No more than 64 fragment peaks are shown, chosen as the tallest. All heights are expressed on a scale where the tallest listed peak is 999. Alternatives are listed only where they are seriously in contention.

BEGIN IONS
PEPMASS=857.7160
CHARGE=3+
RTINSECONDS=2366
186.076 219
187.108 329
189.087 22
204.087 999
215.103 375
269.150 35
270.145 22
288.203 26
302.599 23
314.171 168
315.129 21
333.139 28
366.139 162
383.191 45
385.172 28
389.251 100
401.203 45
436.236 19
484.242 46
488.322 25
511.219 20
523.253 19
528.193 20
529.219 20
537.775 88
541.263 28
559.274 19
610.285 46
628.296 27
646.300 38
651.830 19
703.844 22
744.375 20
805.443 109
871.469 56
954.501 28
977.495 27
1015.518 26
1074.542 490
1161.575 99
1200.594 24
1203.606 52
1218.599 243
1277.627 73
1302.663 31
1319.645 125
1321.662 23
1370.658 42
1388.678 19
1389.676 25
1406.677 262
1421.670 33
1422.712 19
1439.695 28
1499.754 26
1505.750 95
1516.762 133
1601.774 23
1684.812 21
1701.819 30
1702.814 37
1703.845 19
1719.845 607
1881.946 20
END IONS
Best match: DVVSTGSPGDN[Glycan:HexNAc2Hex4]VTIR (90%)
Molecular formula: C102H171N21O55; Calculated mass: 2570.1229 Da; Precursor mass error: +1.3 ppm; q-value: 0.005; Precursor neutral mass: 2570.126 Da; Stretches of unproven order: D1-V2, P8-N11, I14-R15
Annotation: ox HexNAc-H2O = 186.076 | a2 = 187.108 | int(ST) = 189.087 | ox HexNAc = 204.087 | b2 = 215.103 | y2 = 288.203 | b3 = 314.171 | int(STGS) = 333.139 | ox HexHexNAc = 366.139 | b4-H2O = 383.191 | y3 = 389.251 | b4 = 401.203 | y8++ = 436.236 | b5-H2O = 484.242 | y4 = 488.322 | ox Hex2HexNAc = 528.193 | b6-H2O = 541.263 | b6 = 559.274 | b7-H2O = 628.296 | b7 = 646.300 | y13++ = 651.830 | y8 = 871.469 | y10 = 1015.518 | y12 = 1203.606 | y13 = 1302.663 | Y0 = 1516.762 | Y1 = 1719.845

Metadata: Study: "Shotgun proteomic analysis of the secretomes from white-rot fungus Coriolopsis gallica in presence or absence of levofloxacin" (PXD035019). In terms of species, the sample is from Coriolopsis gallica. The study tests whether the white-rot fungus Coriolopsis gallica degrades the fluoroquinolone antibiotic levofloxacin and which secreted enzymes may be involved. Secretomes of liquid cultures grown with or without levofloxacin (biological triplicates) were compared by shotgun proteomics. Sample details: strain: CLBE55 (BRFM 3473); material: culture supernatant (secretome); medium: M7 medium with 300 µM CuSO4. Proteolysis: trypsin. MS used: Q Exactive HF.